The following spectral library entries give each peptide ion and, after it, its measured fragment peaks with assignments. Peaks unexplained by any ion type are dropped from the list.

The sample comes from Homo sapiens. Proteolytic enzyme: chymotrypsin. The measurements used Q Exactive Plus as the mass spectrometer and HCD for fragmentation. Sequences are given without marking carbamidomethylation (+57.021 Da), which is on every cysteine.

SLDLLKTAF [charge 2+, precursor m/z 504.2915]
- pk 120.081 291 = F immonium
- pk 145.097 15 = int(TA-CO)
- pk 166.086 184 = y(1)+
- pk 173.092 33 = int(TA)
- pk 173.128 999 = a(2)+
- pk 183.113 14 = b(2)-H2O+
- pk 201.123 259 = b(2)+
- pk 227.175 12 = int(LL)
- pk 229.118 126 = int(LD)
- pk 230.150 11 = int(KT)
- pk 237.123 12 = y(2)+
- pk 242.186 98 = int(LK)
- pk 283.175 13 = int(KTA-H2O)
- pk 301.187 16 = int(KTA)
- pk 316.149 172 = b(3)+
- pk 342.202 58 = int(LDL)
- pk 411.222 12 = b(4)-H2O+
- pk 414.270 13 = int(LKTA)
- pk 429.236 29 = b(4)+
- pk 448.253 12 = y(4)-H2O+
- pk 456.315 16 = int(LLKT)
- pk 466.265 132 = y(4)+
- pk 470.297 25 = int(DLLK)
- pk 579.348 89 = y(5)+
- pk 692.434 37 = y(6)+
- pk 753.442 14 = b(7)-H2O+
- pk 789.448 13 = y(7)-H2O+
- pk 807.458 96 = y(7)+
Est. probability: 0.99

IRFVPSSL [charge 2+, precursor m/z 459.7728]
- pk 120.081 214 = F immonium
- pk 132.102 701 = y(1)+
- pk 157.097 65 = int(PS-CO)
- pk 167.081 43 = int(PS-H2O)
- pk 175.071 37 = int(SS)
- pk 185.091 119 = int(PS)
- pk 201.123 273 = y(2)-H2O+
- pk 219.133 471 = y(2)+
- pk 253.166 118 = b(2)-NH3+
- pk 254.113 82 = int(PSS-H2O)
- pk 258.667 35 = b(4)++
- pk 270.192 106 = b(2)+
- pk 272.124 38 = int(PSS)
- pk 306.165 50 = y(3)+
- pk 307.194 50 = b(5)++
- pk 341.706 33 = b(6)-H2O++
- pk 389.266 29 = a(3)+
- pk 400.238 60 = b(3)-NH3+
- pk 403.218 217 = y(4)+
- pk 417.259 184 = b(3)+
- pk 488.333 402 = a(4)+
- pk 499.302 66 = b(4)-NH3+
- pk 516.328 999 = b(4)+
- pk 672.418 196 = a(6)+
- pk 682.402 316 = b(6)-H2O+
- pk 700.413 402 = b(6)+
- pk 759.449 275 = a(7)+
- pk 769.433 248 = b(7)-H2O+
- pk 787.443 357 = b(7)+
Est. probability: 0.99

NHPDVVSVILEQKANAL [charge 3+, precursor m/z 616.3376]
- pk 101.072 143 = Q immonium
- pk 102.055 280 = E immonium
- pk 110.072 689 = H immonium
- pk 132.102 577 = y(1)+
- pk 186.089 132 = int(AN)
- pk 199.180 281 = int(IL-CO)
- pk 203.138 191 = y(2)+
- pk 215.138 202 = int(LE-CO)
- pk 227.175 237 = int(IL)
- pk 235.084 274 = b(2)-NH3+
- pk 243.134 222 = int(LE)
- pk 252.109 548 = b(2)+
- pk 366.177 300 = b(7)-H2O++
- pk 415.712 242 = b(8)-H2O++
- pk 516.313 229 = y(5)+
- pk 563.257 351 = b(5)+
- pk 627.346 219 = y(6)-NH3+
- pk 644.369 287 = y(6)+
- pk 662.326 389 = b(6)+
- pk 731.346 997 = b(7)-H2O+
- pk 749.359 520 = b(7)+
- pk 755.397 338 = y(7)-H2O+
- pk 757.396 139 = b(14)-NH3++
- pk 773.411 570 = y(7)+
- pk 830.414 736 = b(8)-H2O+
- pk 848.424 999 = b(8)+
- pk 869.467 237 = y(8)-NH3+
- pk 886.506 412 = y(8)+
- pk 961.509 571 = b(9)+
Est. probability: 0.99